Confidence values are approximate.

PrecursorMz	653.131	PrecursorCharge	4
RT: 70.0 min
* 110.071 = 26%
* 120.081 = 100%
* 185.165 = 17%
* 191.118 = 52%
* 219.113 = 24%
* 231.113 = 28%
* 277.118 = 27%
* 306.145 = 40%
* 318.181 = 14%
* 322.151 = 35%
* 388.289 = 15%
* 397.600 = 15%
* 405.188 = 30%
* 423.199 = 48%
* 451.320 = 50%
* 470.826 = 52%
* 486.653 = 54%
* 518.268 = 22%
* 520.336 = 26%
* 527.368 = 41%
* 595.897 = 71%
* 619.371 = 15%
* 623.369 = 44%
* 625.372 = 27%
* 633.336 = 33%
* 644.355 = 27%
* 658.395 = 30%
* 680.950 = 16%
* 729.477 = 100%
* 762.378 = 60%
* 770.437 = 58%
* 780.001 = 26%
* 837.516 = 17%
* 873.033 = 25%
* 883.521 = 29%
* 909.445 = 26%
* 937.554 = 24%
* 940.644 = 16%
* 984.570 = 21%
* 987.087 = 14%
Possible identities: {"AFTGFIVEADTPGIHIGK(tmtpro)K(tmtpro)": "99%"}
Modified residues: a TMTpro tag on K18 and a TMTpro tag on K19
Formula: C109[13C]14H195N25[15N]4O32
Calculated monoisotopic mass: 2608.4874 Da
Share of listed intensity explained: 62%
Bond coverage: 12 of 18
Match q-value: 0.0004
Protein: Medium-chain specific acyl-CoA dehydrogenase, mitochondrial (Acadm, P45952)
Location: 218-236
Neutral mass: 2608.495 Da
Residues whose order the peaks leave open: A1-F2, T3-I6, G13-I14, G17-K18
Peak labels:
* 110.071 = 26% imm H
* 120.081 = 100% imm F
* 185.165 = 17% none
* 191.118 = 52% a2
* 219.113 = 24% b2
* 231.113 = 28% none
* 277.118 = 27% none
* 306.145 = 40% FTG internal
* 318.181 = 14% GFI internal
* 322.151 = 35% none
* 388.289 = 15% none
* 397.600 = 15% y5+++
* 405.188 = 30% none
* 423.199 = 48% none
* 451.320 = 50% y1
* 470.826 = 52% y3++
* 486.653 = 54% y8+++
* 518.268 = 22% none
* 520.336 = 26% y9+++
* 527.368 = 41% y4++
* 595.897 = 71% y5++
* 619.371 = 15% none
* 623.369 = 44% none
* 625.372 = 27% y12+++
* 633.336 = 33% none
* 644.355 = 27% none
* 658.395 = 30% y13+++
* 680.950 = 16% y7++
* 729.477 = 100% y8++
* 762.378 = 60% none
* 770.437 = 58% none
* 780.001 = 26% y9++
* 837.516 = 17% y10++
* 873.033 = 25% y11++
* 883.521 = 29% none
* 909.445 = 26% none
* 937.554 = 24% y12++
* 940.644 = 16% y3
* 984.570 = 21% none
* 987.087 = 14% y13++

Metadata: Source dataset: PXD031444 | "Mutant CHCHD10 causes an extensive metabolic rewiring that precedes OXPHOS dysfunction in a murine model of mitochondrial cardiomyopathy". The sample analysed here came from Mus musculus. Sample conditions: material: heart. The enzyme used for digestion was trypsin. The instrument in this experiment was Orbitrap Fusion Lumos; ions were fragmented by HCD.